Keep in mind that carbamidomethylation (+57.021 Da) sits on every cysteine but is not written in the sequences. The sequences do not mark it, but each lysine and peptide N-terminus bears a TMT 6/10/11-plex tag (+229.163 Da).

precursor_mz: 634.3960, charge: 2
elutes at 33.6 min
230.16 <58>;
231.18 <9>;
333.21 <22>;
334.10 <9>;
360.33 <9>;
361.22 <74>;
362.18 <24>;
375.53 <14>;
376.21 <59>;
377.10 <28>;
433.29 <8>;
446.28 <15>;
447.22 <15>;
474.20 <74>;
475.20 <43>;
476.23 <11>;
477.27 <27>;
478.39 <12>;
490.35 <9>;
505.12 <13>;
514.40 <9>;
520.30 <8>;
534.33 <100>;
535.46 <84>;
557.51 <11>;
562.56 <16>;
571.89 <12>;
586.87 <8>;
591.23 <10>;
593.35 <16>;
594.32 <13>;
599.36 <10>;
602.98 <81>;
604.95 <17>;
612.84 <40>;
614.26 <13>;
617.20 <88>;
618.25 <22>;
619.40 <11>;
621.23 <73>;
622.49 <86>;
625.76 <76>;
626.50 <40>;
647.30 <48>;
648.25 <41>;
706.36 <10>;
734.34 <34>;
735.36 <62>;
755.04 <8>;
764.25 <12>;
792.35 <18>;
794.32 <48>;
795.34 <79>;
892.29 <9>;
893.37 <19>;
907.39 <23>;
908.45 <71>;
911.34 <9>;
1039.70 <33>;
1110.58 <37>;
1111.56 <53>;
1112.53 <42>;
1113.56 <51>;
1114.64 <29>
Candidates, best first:
1. MLFLGTK (almost certain, 99%)
Modifications: only the fixed ones
Elemental formula: C54[13C]8H104N10[15N]2O13S
Precursor mass error: -0.1 ppm
Share of listed intensity explained: 32%
Bond coverage: 6 of 6
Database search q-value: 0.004
Species: Homo sapiens
Measured neutral mass: 1266.777 Da
Cleavage: one end was not made by the enzyme
Peaks accounted for: 534.33 -> y3 | 474.20 -> b2 | 361.22 -> b1 | 621.23 -> b3 | 376.21 -> y1 | 794.32 -> y5 | 647.30 -> y4 | 734.34 -> b4 | 477.27 -> y2 | 362.18 -> b1 isotope | 907.39 -> y6 | 333.21 -> a1 | 593.35 -> a3 | 446.28 -> a2 | 478.39 -> y2 isotope | 706.36 -> a4 | 892.29 -> b6

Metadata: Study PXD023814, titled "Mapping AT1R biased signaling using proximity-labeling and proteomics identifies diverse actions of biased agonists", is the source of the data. The sample originates from Homo sapiens. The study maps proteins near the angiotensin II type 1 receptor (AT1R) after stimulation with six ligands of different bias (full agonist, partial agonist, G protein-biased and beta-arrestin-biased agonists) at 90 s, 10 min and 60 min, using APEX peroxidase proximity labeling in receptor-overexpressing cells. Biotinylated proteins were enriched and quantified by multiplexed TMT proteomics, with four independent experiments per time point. Protease used: trypsin. Ions fragmented via CID. The fragment scans are low resolution (about ±0.5 m/z).